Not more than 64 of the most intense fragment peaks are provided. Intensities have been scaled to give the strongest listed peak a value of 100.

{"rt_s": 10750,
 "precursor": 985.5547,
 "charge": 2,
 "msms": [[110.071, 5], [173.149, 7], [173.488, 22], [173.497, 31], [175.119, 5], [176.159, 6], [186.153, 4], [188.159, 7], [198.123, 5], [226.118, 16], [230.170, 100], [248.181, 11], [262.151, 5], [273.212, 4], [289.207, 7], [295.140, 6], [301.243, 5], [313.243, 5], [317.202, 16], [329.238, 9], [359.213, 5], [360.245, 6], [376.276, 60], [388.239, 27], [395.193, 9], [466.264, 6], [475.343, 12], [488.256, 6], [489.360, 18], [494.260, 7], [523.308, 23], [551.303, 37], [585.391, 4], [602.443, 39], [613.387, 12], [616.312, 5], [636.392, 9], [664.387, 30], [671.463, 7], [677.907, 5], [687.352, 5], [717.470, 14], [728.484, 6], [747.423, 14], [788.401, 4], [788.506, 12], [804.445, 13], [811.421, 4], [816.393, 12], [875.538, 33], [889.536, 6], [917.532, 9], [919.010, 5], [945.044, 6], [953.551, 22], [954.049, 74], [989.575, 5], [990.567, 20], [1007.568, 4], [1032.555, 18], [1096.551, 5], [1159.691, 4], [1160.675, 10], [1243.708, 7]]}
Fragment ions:
whole tag: 230.17
a1: 289.21
b1: 317.20
a2: 360.25
y1: 376.28
b2: 388.24
y2: 489.36
a3: 523.31
b3: 551.30
y3: 602.44
a4: 636.39
b4: 664.39
y4: 717.47
b5-CH4SO: 747.42
y5: 788.51
b6-CH4SO: 804.45
b5: 811.42
y6: 875.54
b7-CH4SO: 917.53
precursor-CH4SO++: 953.55
y7: 989.58
y9: 1159.69
Matches:
#1 [TMT6plex]-SAYLM[Oxidation]GLNSADLLK[TMT6plex], 99%
PTMs: a TMT 6/10/11-plex tag on the N-terminus, oxidation on M5 and a TMT 6/10/11-plex tag on K14
Elemental formula: C82[13C]8H150N18[15N]2O26S
Precursor error: -0.6 ppm
Bonds covered: 12 of 13
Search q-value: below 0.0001
Observed mass: 1969.095 Da

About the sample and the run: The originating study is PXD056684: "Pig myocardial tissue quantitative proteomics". Species: Sus scrofa domesticus. Experimental condition: strain: Large White; material: myocardial tissue. The sample was digested using trypsin. Instrument: Orbitrap Fusion (fragmentation by HCD).